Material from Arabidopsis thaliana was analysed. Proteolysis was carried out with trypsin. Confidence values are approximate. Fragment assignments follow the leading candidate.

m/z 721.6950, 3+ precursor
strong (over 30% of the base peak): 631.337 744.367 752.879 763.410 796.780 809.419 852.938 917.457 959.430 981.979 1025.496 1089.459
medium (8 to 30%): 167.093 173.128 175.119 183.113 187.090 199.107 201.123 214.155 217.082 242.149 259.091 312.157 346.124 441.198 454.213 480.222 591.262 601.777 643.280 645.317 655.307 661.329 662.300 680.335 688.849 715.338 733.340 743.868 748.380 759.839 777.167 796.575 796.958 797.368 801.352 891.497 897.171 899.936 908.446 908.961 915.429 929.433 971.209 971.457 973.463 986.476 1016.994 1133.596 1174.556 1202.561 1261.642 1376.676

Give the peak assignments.
a2 = 173.128, y1 = 175.119, b2-18 = 183.113, b2 = 201.123, int(LQ-28) = 214.155, int(SE) = 217.082, int(LQ) = 242.149, int(EE) = 259.091, b3-18 = 312.157, int(SEE) = 346.124, b4-18 = 441.198, y11^2 = 631.337, y12-17^2 = 680.335, y12^2 = 688.849, y13-18^2 = 743.868, y13-17^2 = 744.367, y13^2 = 752.879, y6 = 763.410, y14^2 = 809.419, y15^2 = 852.938, y7 = 891.497, y16-18^2 = 908.446, y16^2 = 917.457, b17-18^2 = 929.433, b9 = 959.430, y17-17^2 = 973.463, y17^2 = 981.979, b18-17^2 = 986.476, y18^2 = 1025.496, y9 = 1133.596

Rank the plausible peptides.
1) LSEESLQDGANQKPQYSLR 99%

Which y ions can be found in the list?
y1, y6, y7, y9, y11, y12, y13, y14, y15, y16, y17 and y18.

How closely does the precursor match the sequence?
Using the theoretical m/z of 721.6941, one obtains an error of +1.3 ppm.